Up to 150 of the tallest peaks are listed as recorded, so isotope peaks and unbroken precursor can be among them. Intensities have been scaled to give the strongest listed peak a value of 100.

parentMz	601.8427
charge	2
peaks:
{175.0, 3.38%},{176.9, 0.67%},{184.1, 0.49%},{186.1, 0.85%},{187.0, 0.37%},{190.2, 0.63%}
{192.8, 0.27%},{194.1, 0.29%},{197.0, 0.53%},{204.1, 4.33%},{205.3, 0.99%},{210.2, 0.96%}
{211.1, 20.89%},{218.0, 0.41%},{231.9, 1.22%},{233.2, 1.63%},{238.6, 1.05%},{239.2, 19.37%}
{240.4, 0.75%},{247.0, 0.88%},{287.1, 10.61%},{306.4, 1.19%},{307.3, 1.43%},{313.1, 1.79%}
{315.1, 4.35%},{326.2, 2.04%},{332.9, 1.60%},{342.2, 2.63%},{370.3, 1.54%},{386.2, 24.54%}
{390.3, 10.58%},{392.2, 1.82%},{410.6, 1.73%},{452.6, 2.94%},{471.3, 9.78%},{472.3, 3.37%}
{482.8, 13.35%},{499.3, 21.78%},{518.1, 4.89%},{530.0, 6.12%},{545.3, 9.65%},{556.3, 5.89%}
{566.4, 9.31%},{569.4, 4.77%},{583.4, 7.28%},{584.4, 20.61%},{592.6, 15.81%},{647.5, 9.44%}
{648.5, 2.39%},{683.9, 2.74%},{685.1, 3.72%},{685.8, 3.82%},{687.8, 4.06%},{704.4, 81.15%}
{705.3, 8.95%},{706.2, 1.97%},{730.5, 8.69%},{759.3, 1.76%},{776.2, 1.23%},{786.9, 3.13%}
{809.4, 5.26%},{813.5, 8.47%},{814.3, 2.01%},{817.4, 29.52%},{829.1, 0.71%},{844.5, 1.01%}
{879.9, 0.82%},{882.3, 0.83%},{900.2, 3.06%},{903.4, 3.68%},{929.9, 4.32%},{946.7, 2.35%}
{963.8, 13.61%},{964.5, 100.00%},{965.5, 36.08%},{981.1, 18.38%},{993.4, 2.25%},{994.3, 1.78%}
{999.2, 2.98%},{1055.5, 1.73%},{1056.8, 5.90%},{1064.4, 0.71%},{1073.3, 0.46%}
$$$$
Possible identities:
1. (+26)-LVFLGEQSVGK (70%)
Observed mass: 1201.671 Da
Annotation: 964.5 -> y9, 704.4 -> y7, 965.5 -> y9 isotope, 817.4 -> y8, 386.2 -> b3, 499.3 -> b4, 211.1 -> a2, 239.2 -> b2, 482.8 -> y9++, 390.3 -> y4, 471.3 -> a4, 647.5 -> y6, 705.3 -> y7 isotope, 813.5 -> b7, 556.3 -> b5, 204.1 -> y2, 648.5 -> y6 isotope

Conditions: Taxonomy: Homo sapiens. The proteins underwent trypsin digestion. MS2 resolution: low (0.5 m/z tolerance).